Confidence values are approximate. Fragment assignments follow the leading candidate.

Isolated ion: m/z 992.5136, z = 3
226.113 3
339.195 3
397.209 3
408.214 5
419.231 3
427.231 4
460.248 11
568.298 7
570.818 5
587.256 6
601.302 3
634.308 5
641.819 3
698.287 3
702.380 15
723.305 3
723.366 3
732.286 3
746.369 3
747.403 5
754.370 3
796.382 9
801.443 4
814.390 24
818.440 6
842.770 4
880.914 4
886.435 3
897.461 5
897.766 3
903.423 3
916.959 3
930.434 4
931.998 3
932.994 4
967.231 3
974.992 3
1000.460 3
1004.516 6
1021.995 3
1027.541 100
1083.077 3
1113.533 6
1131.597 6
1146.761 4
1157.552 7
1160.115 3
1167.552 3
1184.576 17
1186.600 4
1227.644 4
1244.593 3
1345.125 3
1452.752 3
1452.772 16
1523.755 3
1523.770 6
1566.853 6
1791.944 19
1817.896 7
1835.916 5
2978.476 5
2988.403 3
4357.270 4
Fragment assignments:
ion	m/z
y4	460.248
y6 +EI	702.380
y7 +V	801.443
y9 +PE	1027.541
y10^2 +I	570.818
y11 +S	1227.644
y13 +PQ	1452.772
y16 +PEL	1791.944
y17^2 +A	931.998
b5	587.256
b8 +AGV	814.390
b10 +GE	1000.460
b11 +I	1113.533
b12 +A	1184.576
b15 +PEL	1523.755
b18 +PQS	1835.916
y23-NH3^2	1186.600
b7-NH3	698.287
b8-H2O	796.382
b12-NH3	1167.552
b18-H2O	1817.896
PEVEI internal	568.298
Possible identities:
- LEENTAGVGEIAPELPQSIPEVEIPTSR | 0.90
Modified residues: none; Molecular formula: C129H211N33O47; Precursor error: +1.8 ppm; Cleavages seen: 12 of 27; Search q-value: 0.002; Precursor neutral mass: 2974.519 Da

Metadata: Source species: Mus musculus. Sample conditions: material: sperm from caudal epididymis; time: 8 weeks old; multiplexed genotypes: Tmem232 knockout and wild type. Proteolytic enzyme: trypsin. MS instrument: timsTOF Pro. Fragment peaks have been charge-reduced to 1+ wherever their charge could be determined.